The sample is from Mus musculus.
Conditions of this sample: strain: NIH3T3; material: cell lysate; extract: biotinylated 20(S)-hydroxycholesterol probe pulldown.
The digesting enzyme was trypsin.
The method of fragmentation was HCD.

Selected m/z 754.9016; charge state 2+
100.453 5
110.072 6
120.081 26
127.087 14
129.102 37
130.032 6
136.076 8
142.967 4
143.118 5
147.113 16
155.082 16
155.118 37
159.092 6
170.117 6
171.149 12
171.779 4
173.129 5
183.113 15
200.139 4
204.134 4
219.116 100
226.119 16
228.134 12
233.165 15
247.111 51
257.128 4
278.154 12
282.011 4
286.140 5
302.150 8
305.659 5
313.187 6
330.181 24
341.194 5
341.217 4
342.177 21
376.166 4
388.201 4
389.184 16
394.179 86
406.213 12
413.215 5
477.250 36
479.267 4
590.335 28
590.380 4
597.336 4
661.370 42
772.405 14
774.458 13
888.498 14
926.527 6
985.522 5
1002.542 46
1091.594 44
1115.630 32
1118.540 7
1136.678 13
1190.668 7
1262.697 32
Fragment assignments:
120.08	immonium F
129.10	y1-H2O
147.11	y1
183.11	b2-CH4SO
200.14	internal IN-CO
219.12	a2
228.13	internal IN
247.11	b2
278.15	y2
313.19	internal LAQ
330.18	b3-CH4SO
342.18	internal INN
376.17	b3-H2O
388.20	y3-H2O
389.18	y3-NH3
394.18	b3
406.21	y3
413.22	internal NNIA
477.25	y4
590.34	y5
661.37	y6
774.46	y7
888.50	y8
985.52	y9-NH3
1002.54	y9
1115.63	y10
1262.70	y11
Suggested sequence: M[Oxidation]VFINNIALAQMK (99%)
Modifications: oxidation on M1
Intensity explained: 70%
Protein match: Leucine-rich PPR motif-containing protein, mitochondrial (Lrpprc, Q6PB66)
Protein positions: 1175-1187
Protein's organism: Mus musculus
Residues the ladder does not order: M1-V2